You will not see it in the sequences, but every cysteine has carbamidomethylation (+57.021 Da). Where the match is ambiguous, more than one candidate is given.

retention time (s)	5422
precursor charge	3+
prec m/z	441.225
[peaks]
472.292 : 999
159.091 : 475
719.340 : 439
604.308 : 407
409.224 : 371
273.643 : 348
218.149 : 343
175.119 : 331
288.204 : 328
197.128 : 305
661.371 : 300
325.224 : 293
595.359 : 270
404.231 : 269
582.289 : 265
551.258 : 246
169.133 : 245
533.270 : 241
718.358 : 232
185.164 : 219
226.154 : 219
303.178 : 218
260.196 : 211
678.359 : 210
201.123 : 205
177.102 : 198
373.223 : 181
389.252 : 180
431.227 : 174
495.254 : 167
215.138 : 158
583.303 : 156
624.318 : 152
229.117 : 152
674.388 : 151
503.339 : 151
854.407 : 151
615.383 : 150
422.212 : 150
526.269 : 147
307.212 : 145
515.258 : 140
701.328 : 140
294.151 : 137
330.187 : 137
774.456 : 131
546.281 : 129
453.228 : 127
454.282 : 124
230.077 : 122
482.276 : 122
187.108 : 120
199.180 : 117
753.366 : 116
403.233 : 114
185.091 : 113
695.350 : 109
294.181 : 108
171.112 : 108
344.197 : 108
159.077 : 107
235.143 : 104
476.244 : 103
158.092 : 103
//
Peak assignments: y2 +AK at 218.149 | y3 +W at 404.231 | y4 +E at 533.270 | y5 +A at 604.308 | y6 +D at 719.340 | b2 +KP at 226.154 | b3 +V at 325.224 | b4 +F at 472.292 | b6 +MD at 718.358 | y2-NH3 at 201.123 | y4-H2O at 515.258 | b3-H2O at 307.212 | b4-H2O at 454.282 | b6-NH3 at 701.328 | int(PVF) at 344.197 | imm(W) at 159.091
First choice: KPVFMDAEWAK
Match confidence: 99%
PTMs: none
Formula: C62H92N14O16S
Calculated mass: 1320.6536 Da
Intensity explained: 36%
Bonds covered: 8 of 10
Measured neutral mass: 1320.653 Da
Cleavage: one end was not made by the enzyme
Residues whose order the peaks leave open: K1-P2, A10-K11

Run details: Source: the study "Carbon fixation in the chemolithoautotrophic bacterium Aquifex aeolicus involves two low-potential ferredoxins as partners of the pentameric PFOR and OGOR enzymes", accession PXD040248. The biological source of the sample is Aquifex aeolicus. The digesting enzyme was trypsin. Spectra were recorded on Q Exactive using HCD fragmentation.